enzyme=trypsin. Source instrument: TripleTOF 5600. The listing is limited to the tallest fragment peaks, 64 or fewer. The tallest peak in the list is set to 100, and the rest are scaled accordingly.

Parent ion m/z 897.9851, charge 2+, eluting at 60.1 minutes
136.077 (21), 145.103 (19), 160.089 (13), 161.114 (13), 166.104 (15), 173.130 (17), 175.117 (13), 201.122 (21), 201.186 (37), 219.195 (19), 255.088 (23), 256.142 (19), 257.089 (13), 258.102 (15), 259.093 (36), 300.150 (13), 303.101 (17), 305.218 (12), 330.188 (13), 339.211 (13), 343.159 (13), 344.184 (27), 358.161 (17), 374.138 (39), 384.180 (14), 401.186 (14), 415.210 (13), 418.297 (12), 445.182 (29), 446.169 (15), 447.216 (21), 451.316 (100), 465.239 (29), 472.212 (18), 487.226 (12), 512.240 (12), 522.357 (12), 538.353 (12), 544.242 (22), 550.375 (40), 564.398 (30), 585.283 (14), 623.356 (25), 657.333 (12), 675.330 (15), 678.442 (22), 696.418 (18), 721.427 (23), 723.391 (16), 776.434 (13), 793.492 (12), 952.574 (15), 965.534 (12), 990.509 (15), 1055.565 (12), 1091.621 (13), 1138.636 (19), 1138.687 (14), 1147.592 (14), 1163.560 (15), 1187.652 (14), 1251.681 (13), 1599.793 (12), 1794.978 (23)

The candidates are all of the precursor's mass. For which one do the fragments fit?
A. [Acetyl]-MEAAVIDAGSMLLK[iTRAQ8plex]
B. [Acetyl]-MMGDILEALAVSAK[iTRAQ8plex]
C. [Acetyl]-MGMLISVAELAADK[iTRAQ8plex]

(A)
Totals of matched b and y ions: 9 for A, 2 for B and 2 for C.

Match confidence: confident
Ions assigned:
  451.316 y1 +K[iTRAQ8plex]
  564.398 y2 +L
  952.574 y6
  1138.636 y8 +DA
  303.101 b2 +[Acetyl]-ME
  374.138 b3 +A
  445.182 b4 +A
  544.242 b5 +V
  657.333 b6 +I